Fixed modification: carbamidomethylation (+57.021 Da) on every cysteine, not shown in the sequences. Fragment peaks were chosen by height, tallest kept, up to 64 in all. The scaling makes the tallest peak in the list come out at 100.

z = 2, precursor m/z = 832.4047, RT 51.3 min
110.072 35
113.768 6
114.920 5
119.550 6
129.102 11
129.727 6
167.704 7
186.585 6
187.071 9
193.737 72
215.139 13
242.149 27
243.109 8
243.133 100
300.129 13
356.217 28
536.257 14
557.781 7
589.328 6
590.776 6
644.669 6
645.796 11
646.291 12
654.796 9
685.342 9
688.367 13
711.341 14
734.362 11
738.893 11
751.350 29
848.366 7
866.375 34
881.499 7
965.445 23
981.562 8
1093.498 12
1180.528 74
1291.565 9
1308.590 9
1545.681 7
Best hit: LEIQSQVDSQHVGHS (high)
Mods: none
Molecular formula: C69H110N22O26
Theoretical neutral mass: 1662.7962 Da
Precursor mass error: -0.8 ppm
Intensity explained: 68%
Bond coverage: 10 of 14
From protein: Apolipoprotein B-100 (APOB, P04114)
Location: 2986-3000
Species: Homo sapiens
Observed mass: 1662.795 Da
Interpreted peaks:
110.072 35 H immonium
113.768 6 none
114.920 5 none
119.550 6 none
129.102 11 none
129.727 6 none
167.704 7 none
186.585 6 none
187.071 9 none
193.737 72 none
215.139 13 a2
242.149 27 int IQ
243.109 8 y2
243.133 100 b2
300.129 13 y3
356.217 28 b3
536.257 14 y5
557.781 7 none
589.328 6 none
590.776 6 y11++
644.669 6 none
645.796 11 y12-H2O++
646.291 12 y12-NH3++
654.796 9 y12++
685.342 9 none
688.367 13 none
711.341 14 none
734.362 11 none
738.893 11 none
751.350 29 y7
848.366 7 y8-H2O
866.375 34 y8
881.499 7 none
965.445 23 y9
981.562 8 none
1093.498 12 y10
1180.528 74 y11
1291.565 9 y12-NH3
1308.590 9 y12
1545.681 7 none

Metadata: Organism of origin: Homo sapiens. Recorded for this sample: extract: depleted plasma, basic reversed-phase peptide fraction; fraction: 3. Fragmentation | HCD.